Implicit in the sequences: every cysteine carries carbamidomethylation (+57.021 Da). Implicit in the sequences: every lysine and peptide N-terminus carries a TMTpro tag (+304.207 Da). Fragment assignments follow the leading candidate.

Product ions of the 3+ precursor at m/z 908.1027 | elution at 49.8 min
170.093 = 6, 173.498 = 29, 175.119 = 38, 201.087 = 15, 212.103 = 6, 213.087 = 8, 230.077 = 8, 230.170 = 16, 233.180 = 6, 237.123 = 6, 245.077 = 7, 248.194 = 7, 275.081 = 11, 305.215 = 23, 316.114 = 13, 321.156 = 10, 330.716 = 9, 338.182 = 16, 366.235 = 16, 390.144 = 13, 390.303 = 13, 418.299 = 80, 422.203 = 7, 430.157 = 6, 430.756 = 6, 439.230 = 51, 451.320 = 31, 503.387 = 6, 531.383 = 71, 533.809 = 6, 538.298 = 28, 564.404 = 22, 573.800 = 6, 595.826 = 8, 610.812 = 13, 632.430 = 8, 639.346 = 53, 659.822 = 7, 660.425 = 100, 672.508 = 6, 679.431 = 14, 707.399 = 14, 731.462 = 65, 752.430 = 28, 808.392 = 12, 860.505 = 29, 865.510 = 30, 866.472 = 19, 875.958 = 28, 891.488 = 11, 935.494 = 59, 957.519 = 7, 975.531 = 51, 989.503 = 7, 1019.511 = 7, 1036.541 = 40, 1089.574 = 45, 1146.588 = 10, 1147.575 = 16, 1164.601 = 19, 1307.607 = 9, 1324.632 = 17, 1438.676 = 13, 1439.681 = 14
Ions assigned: 660.43 [b3+]; 418.30 [b1+]; 531.38 [b2+]; 731.46 [b4+]; 935.49 [y8-H2O+]; 639.35 [y5+]; 975.53 [b6+]; 439.23 [y3+]; 1089.57 [b7+]; 1036.54 [y9-CH4SO+]; 175.12 [y1+]; 860.51 [b5+]; 538.30 [y4+]; 752.43 [y6+]; 305.22 [intact tag]; 1164.60 [y10-CH4SO+]; 866.47 [y7+]; 1324.63 [y11-CH4SO+]; 338.18 [y2+]; 201.09 [int. EA]; 1439.68 [y12-CH4SO+ iso1]; 316.11 [int. AED]; 390.30 [a1+]; 1438.68 [y12-CH4SO+]; 275.08 [int. NC]; 321.16 [y2-NH3+]; 230.08 [int. DN]; 632.43 [a3+]; 245.08 [int. ED]; 957.52 [b6-H2O+]; 422.20 [y3-NH3+]; 503.39 [a2+]; 430.16 [int. AEDN]
Candidate peptides: {"LIEAEDNMNCQM(+15.99)SNITVTYR": "85%", "other": "15%"}
Molecular formula: C106[13C]7H185N29[15N]2O40S3 | Error: +4.8 ppm

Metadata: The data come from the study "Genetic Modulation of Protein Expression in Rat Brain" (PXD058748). Sample species: Rattus norvegicus. The proteins had been digested by trypsin. For these measurements the instrument was Orbitrap Fusion and fragmentation was done by HCD.